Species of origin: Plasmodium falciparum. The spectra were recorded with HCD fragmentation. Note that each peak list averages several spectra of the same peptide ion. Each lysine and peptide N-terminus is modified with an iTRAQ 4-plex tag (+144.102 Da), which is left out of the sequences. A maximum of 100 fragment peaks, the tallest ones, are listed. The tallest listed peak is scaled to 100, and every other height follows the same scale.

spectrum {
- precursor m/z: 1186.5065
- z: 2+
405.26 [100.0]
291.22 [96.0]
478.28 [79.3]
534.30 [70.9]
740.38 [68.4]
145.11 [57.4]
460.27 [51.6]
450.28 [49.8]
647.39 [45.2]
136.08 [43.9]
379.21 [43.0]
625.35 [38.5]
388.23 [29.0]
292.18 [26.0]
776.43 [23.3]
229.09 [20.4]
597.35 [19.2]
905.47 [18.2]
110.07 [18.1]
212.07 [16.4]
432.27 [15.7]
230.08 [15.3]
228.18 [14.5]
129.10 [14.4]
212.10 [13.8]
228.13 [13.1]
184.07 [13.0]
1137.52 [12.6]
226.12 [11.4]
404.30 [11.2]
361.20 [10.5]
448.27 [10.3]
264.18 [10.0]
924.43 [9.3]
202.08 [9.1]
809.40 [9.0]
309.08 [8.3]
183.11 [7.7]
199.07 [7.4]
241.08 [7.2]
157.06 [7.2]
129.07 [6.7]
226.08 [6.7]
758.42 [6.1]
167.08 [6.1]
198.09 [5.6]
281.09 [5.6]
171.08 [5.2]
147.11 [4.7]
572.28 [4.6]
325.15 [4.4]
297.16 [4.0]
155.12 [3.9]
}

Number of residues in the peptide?
Residue count: 17.

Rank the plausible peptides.
1. FSVFDS[+79.9663]DDNSEEEIENK: 85%
2. FSVFDSDDNS[+79.9663]EEEIENK: 15%

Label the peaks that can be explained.
405.26 y2
291.22 y1
478.28 b3
534.30 y3
740.38 b5
145.11 tag ion
460.27 b3-H2O
450.28 a3
647.39 y4
379.21 b2
625.35 b4
388.23 y2-NH3
292.18 b1
776.43 y5
597.35 a4
905.47 y6
230.08 int. DN
184.07 int. NS-H2O
1137.52 parent-H3PO4 2+
361.20 b2-H2O
264.18 a1
924.43 b7-H3PO4
202.08 int. NS
809.40 b6-H3PO4
758.42 y5-H2O

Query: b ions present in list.
b1, b2, b3, b4 and b5.

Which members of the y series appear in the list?
y1, y2, y3, y4, y5 and y6.

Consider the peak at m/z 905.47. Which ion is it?
m/z 905.47 is identified as y6, representing the last 6 residues (EEIENK), charge 1+.